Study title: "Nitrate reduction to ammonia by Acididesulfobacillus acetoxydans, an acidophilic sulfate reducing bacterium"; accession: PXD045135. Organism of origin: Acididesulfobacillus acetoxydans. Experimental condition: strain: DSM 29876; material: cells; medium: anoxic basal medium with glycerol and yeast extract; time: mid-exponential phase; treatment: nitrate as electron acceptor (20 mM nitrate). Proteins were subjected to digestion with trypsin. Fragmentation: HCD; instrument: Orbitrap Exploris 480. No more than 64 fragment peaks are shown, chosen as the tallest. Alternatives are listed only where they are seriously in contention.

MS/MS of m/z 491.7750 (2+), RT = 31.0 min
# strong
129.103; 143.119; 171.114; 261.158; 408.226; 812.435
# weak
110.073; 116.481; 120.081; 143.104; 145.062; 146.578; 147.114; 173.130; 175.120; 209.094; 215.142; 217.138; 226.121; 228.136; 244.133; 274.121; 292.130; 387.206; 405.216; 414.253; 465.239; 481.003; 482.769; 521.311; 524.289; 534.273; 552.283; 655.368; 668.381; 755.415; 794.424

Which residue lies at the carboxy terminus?
Lysine (K)

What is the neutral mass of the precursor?
Neutral mass: 981.535 Da; formula: (m/z − 1.00728) × 2.

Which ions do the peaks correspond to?
147.11 → y1+ +K
261.16 → y2+ +N
408.23 → y3+ +F
521.31 → y4+ +L
668.38 → y5+ +F
755.42 → y6+ +S
812.44 → y7+ +G
171.11 → b2+ +GI
228.14 → b3+ +G
129.10 → y1-H2O+
244.13 → y2-NH3+
794.42 → y7-H2O+
143.12 → a2+
482.77 → p-H2O++
145.06 → GS internal
274.12 → GSF-H2O internal
292.13 → GSF internal
405.22 → IGSF internal
120.08 → imm(F)

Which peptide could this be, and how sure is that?
GIGSFLFNK [99%]

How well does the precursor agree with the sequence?
m/z (calc) = 491.7715; error = +7.2 ppm.

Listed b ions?
b2 and b3.